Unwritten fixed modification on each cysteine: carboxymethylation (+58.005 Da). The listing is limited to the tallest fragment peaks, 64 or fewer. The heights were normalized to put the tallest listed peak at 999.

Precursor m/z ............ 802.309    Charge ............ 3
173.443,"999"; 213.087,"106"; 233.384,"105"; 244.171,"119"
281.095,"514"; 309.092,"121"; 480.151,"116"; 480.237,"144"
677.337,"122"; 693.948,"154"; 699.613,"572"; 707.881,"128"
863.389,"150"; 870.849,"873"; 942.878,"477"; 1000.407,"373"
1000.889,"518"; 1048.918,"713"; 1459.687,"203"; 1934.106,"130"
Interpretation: FCPDGSPSECHEHADCVLER
Posterior probability: 90%
Share of listed intensity explained: 61%; Bonds covered: 6 of 19; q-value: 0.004; Taxon: Homo sapiens; Residues whose order the peaks leave open: F1-C2, G5-S6, P7-H13, A14-D15, C16-R20
Matched peaks: [(213.087, "PD internal"), (281.095, "a(2)"), (309.092, "b(2)"), (677.337, "y(5)"), (699.613, "y(18)+++"), (863.389, "y(7)"), (870.849, "y(14)++"), (942.878, "y(16)++"), (1000.407, "y(17)++"), (1048.918, "y(18)++")]

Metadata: The sample analysed here came from Homo sapiens. The study tests whether conditioned medium from human adipose-derived mesenchymal stromal cells promotes fibrosis resolution in vitro, and whether cytokine priming of the cells enhances this effect. The secreted proteome of resting and cytokine-primed stromal cell conditioned medium from four donors was profiled by label-free LC-MS/MS. Sample conditions: strain: adipose-derived mesenchymal stromal cells; material: conditioned medium; treatment: none (resting); extract: proteins retained on 3 kDa filter. Enzyme: trypsin. The mass spectrometer used for acquisition was Orbitrap Fusion.